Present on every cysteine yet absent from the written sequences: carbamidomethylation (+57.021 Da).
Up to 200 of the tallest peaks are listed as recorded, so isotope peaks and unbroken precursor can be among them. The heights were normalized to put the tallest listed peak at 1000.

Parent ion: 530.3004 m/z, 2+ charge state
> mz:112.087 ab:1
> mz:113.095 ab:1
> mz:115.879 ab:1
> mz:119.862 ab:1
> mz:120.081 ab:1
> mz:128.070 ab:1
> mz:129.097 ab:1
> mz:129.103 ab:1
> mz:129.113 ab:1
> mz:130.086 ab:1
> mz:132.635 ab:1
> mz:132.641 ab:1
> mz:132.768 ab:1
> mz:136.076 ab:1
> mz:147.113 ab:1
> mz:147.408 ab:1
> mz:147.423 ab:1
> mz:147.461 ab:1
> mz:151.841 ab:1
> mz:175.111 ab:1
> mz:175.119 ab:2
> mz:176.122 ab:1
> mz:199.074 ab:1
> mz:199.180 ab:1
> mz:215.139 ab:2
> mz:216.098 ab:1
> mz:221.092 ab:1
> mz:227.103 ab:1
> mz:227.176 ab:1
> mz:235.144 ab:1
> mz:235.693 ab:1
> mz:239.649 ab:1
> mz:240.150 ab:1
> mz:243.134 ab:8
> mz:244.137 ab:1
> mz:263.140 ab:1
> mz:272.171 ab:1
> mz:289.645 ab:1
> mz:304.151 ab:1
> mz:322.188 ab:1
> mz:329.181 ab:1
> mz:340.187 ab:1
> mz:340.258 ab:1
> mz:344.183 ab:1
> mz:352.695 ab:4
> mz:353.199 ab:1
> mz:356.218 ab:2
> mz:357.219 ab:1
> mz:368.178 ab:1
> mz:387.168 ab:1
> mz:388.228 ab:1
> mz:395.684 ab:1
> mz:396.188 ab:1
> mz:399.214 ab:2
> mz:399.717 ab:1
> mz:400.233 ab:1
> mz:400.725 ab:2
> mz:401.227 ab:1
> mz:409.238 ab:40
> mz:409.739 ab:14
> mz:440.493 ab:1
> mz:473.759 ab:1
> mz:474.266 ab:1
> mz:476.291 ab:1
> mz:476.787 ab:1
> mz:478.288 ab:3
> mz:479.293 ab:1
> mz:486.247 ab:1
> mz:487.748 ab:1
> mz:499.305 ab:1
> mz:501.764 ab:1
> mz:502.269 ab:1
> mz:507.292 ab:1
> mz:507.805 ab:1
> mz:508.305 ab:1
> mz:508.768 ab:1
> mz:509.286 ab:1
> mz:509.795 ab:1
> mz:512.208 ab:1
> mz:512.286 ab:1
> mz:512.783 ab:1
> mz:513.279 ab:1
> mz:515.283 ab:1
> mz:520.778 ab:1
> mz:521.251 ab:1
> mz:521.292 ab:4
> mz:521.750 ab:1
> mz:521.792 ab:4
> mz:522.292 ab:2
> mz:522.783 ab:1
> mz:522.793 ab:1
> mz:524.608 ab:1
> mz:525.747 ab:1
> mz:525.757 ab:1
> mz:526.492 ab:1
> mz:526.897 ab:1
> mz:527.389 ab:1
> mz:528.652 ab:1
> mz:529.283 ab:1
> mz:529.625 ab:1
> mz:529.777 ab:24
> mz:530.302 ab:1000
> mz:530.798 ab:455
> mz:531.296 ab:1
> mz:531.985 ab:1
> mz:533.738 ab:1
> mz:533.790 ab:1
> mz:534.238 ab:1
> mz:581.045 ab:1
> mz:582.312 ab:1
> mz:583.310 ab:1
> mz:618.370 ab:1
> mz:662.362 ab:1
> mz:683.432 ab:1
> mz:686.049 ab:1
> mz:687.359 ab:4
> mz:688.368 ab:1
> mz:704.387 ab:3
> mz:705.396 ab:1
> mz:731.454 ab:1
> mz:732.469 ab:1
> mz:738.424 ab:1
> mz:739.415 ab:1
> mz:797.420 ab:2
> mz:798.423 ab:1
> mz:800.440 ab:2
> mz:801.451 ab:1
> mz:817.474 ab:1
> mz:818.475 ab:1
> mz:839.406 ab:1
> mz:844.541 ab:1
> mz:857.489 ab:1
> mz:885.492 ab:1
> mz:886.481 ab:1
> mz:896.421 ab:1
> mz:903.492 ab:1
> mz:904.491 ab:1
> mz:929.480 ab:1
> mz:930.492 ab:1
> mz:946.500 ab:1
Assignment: IELPERFR
Certainty: high
Calculated mass: 1058.5873 Da | Mass error: -1.0 ppm | Matched intensity: 68% | Backbone bonds with an ion: 6 of 7
Explained peaks: y_1 175.12, y_2 322.19, y_3 478.29, y_5 704.39, y_5^2 352.70, y_6 817.47, y_6^2 409.24, y_7 946.50, y_7^2 473.76, b_2 243.13, b_3 356.22, b_5 582.31, b_6 738.42, b_7 885.49, y_5-NH3 687.36, y_5-NH3^2 344.18, y_6-NH3 800.44, y_6-H2O^2 400.23, y_6-NH3^2 400.73, y_7-NH3 929.48, a_2 215.14, a_7 857.49, prec-H2O^2 521.29, prec-NH3^2 521.79, prec^2 530.30, internal-PE 227.10, internal-ELP 340.19, immonium R-NH3 112.09, immonium F 120.08, immonium R 129.11, y_1 13C 176.12, b_2 13C 244.14, y_5^2 13C 353.20, b_3 13C 357.22, y_6-NH3^2 13C 401.23, y_6^2 13C 409.74, y_3 13C 479.29, prec-NH3^2 13C 522.29, prec-NH3^2 13C2 522.79, b_5 13C 583.31, y_5-NH3 13C 688.37, y_5 13C 705.40, y_6 13C 818.48, y_7-NH3 13C 930.49

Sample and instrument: Sample details: run type: standard. The spectra were recorded with HCD fragmentation. Origin: chemical peptide synthesis.